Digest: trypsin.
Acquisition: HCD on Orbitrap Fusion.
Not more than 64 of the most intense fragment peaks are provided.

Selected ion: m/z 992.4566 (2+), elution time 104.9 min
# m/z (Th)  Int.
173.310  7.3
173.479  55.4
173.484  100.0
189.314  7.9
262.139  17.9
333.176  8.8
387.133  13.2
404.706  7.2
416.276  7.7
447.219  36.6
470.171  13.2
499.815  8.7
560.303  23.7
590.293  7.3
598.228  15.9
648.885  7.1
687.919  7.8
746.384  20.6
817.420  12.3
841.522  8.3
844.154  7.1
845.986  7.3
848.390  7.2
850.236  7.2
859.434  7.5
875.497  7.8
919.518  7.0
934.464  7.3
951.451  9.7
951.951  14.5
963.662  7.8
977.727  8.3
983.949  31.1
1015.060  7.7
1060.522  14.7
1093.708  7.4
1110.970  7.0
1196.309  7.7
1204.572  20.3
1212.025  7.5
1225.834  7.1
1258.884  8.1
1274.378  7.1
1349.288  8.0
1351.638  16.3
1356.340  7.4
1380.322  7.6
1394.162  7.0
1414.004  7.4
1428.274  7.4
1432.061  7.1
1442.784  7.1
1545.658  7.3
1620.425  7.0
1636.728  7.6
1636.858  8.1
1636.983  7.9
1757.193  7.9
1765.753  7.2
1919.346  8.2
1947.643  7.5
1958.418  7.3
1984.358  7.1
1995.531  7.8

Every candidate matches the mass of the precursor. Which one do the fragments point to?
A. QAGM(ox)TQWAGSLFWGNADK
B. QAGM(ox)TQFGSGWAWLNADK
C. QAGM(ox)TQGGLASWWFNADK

B; QAGM(ox)TQFGSGWAWLNADK. The b and y ions that match come to 4 for A, 9 for B and 4 for C.

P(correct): 99%
Matched peaks:
| m/z | ion |
|---|---|
| 447.219 | y4 |
| 983.949 | p-NH3++ |
| 560.303 | y5 |
| 746.384 | y6 |
| 1204.572 | y11 |
| 262.139 | y2 |
| 1351.638 | y12 |
| 1060.522 | y9 |
| 387.133 | b4-NH3 |
| 817.420 | y7 |
| 333.176 | y3 |